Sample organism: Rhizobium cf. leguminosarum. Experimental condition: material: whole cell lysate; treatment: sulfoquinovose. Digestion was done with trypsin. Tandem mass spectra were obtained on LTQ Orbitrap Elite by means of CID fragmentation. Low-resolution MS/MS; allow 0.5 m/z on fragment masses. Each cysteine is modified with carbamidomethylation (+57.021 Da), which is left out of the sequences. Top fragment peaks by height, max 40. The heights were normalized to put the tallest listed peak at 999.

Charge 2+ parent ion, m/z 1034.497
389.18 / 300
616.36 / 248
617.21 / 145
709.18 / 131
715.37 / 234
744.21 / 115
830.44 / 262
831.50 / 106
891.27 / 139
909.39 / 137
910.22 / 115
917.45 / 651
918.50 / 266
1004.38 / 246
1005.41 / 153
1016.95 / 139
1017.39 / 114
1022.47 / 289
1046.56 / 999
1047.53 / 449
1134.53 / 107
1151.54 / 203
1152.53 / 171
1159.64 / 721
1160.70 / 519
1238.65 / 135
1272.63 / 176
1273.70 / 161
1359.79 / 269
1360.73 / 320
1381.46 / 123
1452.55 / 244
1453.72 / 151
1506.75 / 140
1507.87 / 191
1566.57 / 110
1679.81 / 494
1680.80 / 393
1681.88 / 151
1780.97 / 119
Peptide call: DGEEMFSLLESDVNLTLR
Confidence in the match: 0.99
PTMs: none
Elemental formula: C88H142N22O33S
Theoretical neutral mass: 2066.9830 Da
Protein match: YdgA family protein (HLI17_06755, A0A7Y2R268)
Location: 150-167
Measured neutral mass: 2066.979 Da
Assignments: 389.18 is y3, 616.36 is y5, 709.18 is b6, 715.37 is y6, 830.44 is y7, 831.50 is y7 13C, 891.27 is b8-H2O, 909.39 is b8, 917.45 is y8, 918.50 is y8 13C, 1004.38 is b9-H2O, 1005.41 is b9-H2O 13C, 1022.47 is b9, 1046.56 is y9, 1047.53 is y9 13C, 1151.54 is b10, 1152.53 is b10 13C, 1159.64 is y10, 1160.70 is y10 13C, 1238.65 is b11, 1272.63 is y11, 1273.70 is y11 13C, 1359.79 is y12, 1452.55 is b13, 1453.72 is b13 13C, 1506.75 is y13, 1566.57 is b14, 1679.81 is b15, 1680.80 is b15 13C